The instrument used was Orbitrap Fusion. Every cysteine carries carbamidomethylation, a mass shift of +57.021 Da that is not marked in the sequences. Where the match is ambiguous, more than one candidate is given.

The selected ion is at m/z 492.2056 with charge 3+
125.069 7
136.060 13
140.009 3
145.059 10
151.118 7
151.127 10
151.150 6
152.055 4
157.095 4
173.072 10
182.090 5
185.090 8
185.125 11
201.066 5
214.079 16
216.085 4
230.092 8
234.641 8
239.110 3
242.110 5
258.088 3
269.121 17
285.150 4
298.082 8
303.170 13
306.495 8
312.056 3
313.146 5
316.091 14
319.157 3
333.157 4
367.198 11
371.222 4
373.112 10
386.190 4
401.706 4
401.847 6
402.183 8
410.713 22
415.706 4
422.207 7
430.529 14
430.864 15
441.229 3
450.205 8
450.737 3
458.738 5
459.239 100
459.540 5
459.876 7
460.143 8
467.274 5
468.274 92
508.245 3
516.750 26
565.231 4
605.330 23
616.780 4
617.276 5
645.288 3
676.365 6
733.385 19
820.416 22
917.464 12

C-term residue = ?
Arginine (R).

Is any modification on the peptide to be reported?
Modified: yes (phosphorylation on S3 and a heavy SILAC label on R14).

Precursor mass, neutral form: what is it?
That works out to 1473.595 Da: (m/z − 1.00728) × 3.

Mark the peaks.
| m/z | ion |
|---|---|
| 459.239 | y9 2+ |
| 468.274 | y4 |
| 516.750 | y10 2+ |
| 605.330 | y5 |
| 820.416 | y8 |
| 410.713 | y8 2+ |
| 733.385 | y7 |
| 214.079 | b3-H3PO4 |
| 303.170 | y5 2+ |
| 917.464 | y9 |
| 185.125 | y1 |
| 367.198 | y7 2+ |
| 145.059 | b2 |
| 450.205 | int. PSGAH |
| 460.143 | b5-H3PO4 |
| 234.641 | y4 2+ |
| 185.090 | int. PS |
| 459.876 | precursor-H3PO4 3+ isotope |
| 676.365 | y6 |
| 617.276 | y12-H3PO4 2+ isotope |
| 313.146 | int. PSGA |
| 459.540 | precursor-H3PO4 3+ |
| 242.110 | int. PSG |
| 371.222 | y3 |
| 616.780 | y12-H3PO4 2+ |
| 401.706 | y8-H2O 2+ |
| 157.095 | int. PS-CO |
| 312.056 | b3 |
| 645.288 | y13-H3PO4 2+ |

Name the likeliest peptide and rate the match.
SGS[Phospho]MDPSGAHPSVR[Label:13C(6)15N(4)]
Confidence: high, 98%

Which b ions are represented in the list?
b2 and b3.

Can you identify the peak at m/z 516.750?
The peak at m/z 516.750 is the ion y10 2+, which here means the last 10 residues (DPSGAHPSVR), charge 2+.

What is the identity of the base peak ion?
That peak, m/z 459.239, is y9 2+: the last 9 residues (PSGAHPSVR), charge 2+.

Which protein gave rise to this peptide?
KH domain-containing, RNA-binding, signal transduction-associated protein 1 (KHDRBS1, Q07666), residues 18 to 31.